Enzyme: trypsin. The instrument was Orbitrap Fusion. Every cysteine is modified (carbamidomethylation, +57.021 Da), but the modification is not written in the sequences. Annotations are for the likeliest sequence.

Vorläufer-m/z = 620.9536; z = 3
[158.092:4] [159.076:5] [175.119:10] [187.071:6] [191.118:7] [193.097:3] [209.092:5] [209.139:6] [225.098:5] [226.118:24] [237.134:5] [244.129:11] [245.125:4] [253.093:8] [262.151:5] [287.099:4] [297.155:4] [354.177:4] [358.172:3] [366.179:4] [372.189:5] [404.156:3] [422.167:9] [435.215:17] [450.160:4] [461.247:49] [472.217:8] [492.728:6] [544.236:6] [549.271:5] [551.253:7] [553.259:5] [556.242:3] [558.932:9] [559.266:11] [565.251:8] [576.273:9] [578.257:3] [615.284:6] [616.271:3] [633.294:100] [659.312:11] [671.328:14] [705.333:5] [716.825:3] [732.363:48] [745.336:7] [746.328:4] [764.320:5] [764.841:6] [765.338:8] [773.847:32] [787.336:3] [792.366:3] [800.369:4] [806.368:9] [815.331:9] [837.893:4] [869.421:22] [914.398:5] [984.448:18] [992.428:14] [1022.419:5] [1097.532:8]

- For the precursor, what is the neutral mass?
  The expression (m/z − 1.00728) × 3 evaluates to 1859.839 Da.

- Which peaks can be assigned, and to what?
  m/z 158.092: y1-NH3
m/z 159.076: a2
m/z 175.119: y1
m/z 187.071: b2
m/z 209.139: internal HV-CO
m/z 225.098: internal DH-CO
m/z 237.134: internal HV
m/z 244.129: internal DK
m/z 245.125: y2-NH3
m/z 253.093: internal DH
m/z 262.151: y2
m/z 287.099: internal GGDG
m/z 297.155: b3-H2O
m/z 354.177: b4-H2O
m/z 358.172: y7-NH3++
m/z 366.179: internal LDH
m/z 372.189: b4
m/z 435.215: y8++
m/z 461.247: y4
m/z 492.728: y9++
m/z 544.236: b6
m/z 549.271: y10++
m/z 556.242: b11-H2O++
m/z 558.932: y16+++
m/z 559.266: y16+++ M+1
m/z 565.251: b11++
m/z 576.273: y5
m/z 615.284: prec-NH3+++
m/z 616.271: y6-NH3
m/z 633.294: y6
m/z 659.312: y12++
m/z 716.825: y13++
m/z 732.363: y7
m/z 745.336: y14++
m/z 764.320: b8
m/z 764.841: y15-H2O++
m/z 765.338: y15-NH3++
m/z 773.847: y15++
m/z 837.893: y16++
m/z 869.421: y8
m/z 984.448: y9
m/z 992.428: b10
m/z 1097.532: y10

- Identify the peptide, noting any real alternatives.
  * ADKGGDGYLDHVGDAQSR - 99%